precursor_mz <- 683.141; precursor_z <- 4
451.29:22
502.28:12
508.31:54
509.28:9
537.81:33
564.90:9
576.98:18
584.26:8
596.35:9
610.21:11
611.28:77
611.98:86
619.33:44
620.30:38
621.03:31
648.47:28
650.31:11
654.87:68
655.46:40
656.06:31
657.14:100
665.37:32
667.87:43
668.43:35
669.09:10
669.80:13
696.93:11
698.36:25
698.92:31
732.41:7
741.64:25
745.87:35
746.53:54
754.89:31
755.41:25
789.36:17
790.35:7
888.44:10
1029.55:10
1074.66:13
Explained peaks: y1 = 451.29 | y2 = 508.31 | y2 13C = 509.28 | y8^2+ = 576.98 | y3 = 655.46 | b10^2+ = 667.87 | y10^2+ = 669.80 | y11^2+ = 698.36 | b12^2+ = 745.87 | y12^2+ = 754.89 | b13^2+ = 789.36
Putative IDs:
  (tmtpro)-LTYGPASNLLGVSPDLTAFGK(tmtpro): 90%
Elemental formula: C113[13C]14H203N25[15N]4O36
Theoretical neutral mass: 2728.5297 Da
Share of listed intensity explained: 26%
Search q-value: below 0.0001
Protein: glutamate-1-semialdehyde 2,1-aminomutase (KY5_4566, A0A291QDM9)
Location: 236-256
Species: Streptomyces formicae

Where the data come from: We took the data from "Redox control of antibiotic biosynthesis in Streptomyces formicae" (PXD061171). The sample comes from Streptomyces formicae. Experimental condition: material: whole-cell biomass; medium: SFM agar; time: 5 days growth. Enzymatic digestion was performed using trypsin. The fragmentation method was CID, and the measurements were made on Orbitrap Eclipse. Low-resolution MS/MS; allow 0.5 m/z on fragment masses.